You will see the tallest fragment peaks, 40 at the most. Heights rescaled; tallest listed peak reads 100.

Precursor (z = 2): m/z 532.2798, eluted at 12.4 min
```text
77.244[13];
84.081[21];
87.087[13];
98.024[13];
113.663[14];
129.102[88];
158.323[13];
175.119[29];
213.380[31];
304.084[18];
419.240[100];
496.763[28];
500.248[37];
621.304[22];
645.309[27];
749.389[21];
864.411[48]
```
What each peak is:
- y1 +R, 175.119
- y3 +PF, 419.240
- y5 +SD, 621.304
- y6 +K, 749.389
- y7 +D, 864.411
- y8 2+ +K, 496.763
- b6, 645.309
- immonium K-NH3, 84.081
What it could be:
1) AKDKSDPFR	0.99
Chemical formula: C46H74N14O15 | Error: -0.7 ppm | Share of listed intensity explained: 55% | Bonds covered: 6 of 8 | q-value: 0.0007 | Protein: Citrate synthase (SAMN05192545_2635, A0ABY0UQN9) | Residues: 293-301 | Residues the ladder does not order: S5-D6, P7-F8

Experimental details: Material from Maribacter sp. MAR_2009_72 was analysed. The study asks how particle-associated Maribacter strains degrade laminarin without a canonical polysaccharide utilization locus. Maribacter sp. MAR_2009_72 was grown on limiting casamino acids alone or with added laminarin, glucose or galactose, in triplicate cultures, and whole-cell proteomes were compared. Conditions of this sample: strain: MAR_2009_72 (DSM 29384); material: cells; medium: HaHa_100V with 0.3 g/L casamino acids; treatment: galactose; dose: 2 g/L; time: harvest at OD600 0.25. Digest: trypsin. MS2 spectra: HCD, acquired on Q Exactive HF.